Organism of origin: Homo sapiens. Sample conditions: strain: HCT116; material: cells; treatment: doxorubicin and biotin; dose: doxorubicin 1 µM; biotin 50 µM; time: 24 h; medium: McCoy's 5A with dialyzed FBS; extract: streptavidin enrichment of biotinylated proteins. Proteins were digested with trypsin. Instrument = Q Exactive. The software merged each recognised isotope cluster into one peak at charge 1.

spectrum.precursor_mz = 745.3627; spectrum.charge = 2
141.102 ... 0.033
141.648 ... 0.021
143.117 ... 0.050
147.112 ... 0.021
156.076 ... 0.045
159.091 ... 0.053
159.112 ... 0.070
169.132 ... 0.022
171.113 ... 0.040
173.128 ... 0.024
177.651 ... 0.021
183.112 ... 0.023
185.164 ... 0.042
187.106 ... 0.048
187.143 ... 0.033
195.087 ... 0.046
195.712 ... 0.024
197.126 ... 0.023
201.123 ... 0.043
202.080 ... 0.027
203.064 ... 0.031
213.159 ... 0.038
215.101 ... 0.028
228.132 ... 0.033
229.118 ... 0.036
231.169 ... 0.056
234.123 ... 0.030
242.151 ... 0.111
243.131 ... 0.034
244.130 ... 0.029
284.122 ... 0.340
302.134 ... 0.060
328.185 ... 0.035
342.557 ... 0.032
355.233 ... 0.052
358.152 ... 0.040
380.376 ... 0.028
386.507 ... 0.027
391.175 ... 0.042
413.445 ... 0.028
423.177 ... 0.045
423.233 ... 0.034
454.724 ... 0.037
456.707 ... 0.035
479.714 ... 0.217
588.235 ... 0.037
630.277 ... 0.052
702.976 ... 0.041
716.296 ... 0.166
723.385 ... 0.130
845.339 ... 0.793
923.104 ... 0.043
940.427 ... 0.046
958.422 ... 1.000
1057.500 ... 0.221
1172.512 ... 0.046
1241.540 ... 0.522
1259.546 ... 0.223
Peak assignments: 159.112 int. SV-CO | 187.106 int. SV | 195.087 b2 | 203.064 int. DS | 213.159 y2-H2O | 215.101 int. VD | 231.169 y2 | 243.131 int. EL | 284.122 int. VDS-H2O | 302.134 int. VDS | 328.185 int. LVD | 358.152 b3 | 423.177 b8++ | 479.714 b9++ | 588.235 b5 | 630.277 b12++ | 716.296 b7 | 845.339 b8 | 958.422 b9 | 1172.512 b11 | 1241.540 b12-H2O | 1259.546 b12
Plausible peptides: {"GHYTEGAELVDSVL": "almost certain"}
Formula: C65H100N16O24
Calculated mass: 1488.7096 Da
Precursor mass error: +0.8 ppm
Matched intensity: 71%
Cleavages seen: 8 of 13
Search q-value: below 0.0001
Measured neutral mass: 1488.711 Da
Order not fixed by the main ion series: G1-H2, T4-E5, G6-A7, V10-D11, V13-L14